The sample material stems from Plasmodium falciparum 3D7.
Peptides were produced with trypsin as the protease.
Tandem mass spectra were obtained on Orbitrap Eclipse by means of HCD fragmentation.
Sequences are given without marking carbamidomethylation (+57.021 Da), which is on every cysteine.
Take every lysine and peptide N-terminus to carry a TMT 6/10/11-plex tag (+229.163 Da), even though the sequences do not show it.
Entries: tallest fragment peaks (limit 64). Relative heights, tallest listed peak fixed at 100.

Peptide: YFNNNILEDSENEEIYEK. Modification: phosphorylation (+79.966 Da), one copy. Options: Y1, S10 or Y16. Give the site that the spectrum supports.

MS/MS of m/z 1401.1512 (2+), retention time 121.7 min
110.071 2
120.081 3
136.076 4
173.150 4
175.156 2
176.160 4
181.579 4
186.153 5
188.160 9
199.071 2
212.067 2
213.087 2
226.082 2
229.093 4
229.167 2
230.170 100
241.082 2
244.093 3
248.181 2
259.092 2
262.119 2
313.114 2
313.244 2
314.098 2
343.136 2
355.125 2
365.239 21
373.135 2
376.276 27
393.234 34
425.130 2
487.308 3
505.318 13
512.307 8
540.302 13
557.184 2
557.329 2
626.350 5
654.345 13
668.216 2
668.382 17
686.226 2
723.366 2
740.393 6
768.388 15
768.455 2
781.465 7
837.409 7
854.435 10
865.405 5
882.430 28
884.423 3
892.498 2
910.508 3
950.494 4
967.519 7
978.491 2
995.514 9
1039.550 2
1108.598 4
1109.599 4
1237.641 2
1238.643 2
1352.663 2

Modification site S10, peptide YFNNNILEDS(ph)ENEEIYEK. When tested against y3 at 668.382, y4 at 781.465 and y5 at 910.508, the placement at S10 holds and the placement at Y16 does not. The ion evidence from b1 at 393.234, b4 at 768.388 and b5 at 882.430 matches a modified S10 and not a modification on Y1.

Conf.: 0.99
Explained peaks: 120.081 Imm-F, 136.076 Imm-Y, 226.082 int EN-H2O, 229.093 int NN, 230.170 intact tag, 241.082 int EE-H2O, 244.093 int EN, 259.092 int EE, 262.119 int FN, 343.136 int NNN, 355.125 int ENE-H2O, 365.239 a1, 373.135 int ENE, 376.276 y1, 393.234 b1, 487.308 y2-H2O, 505.318 y2, 512.307 a2, 540.302 b2, 626.350 a3, 654.345 b3, 668.382 y3, 740.393 a4, 768.388 b4, 781.465 y4, 854.435 a5, 865.405 b5-NH3, 882.430 b5, 892.498 y5-H2O, 910.508 y5, 967.519 a6, 978.491 b6-NH3, 995.514 b6, 1039.550 y6, 1108.598 b7, 1109.599 b7+i, 1237.641 b8, 1238.643 b8+i, 1352.663 b9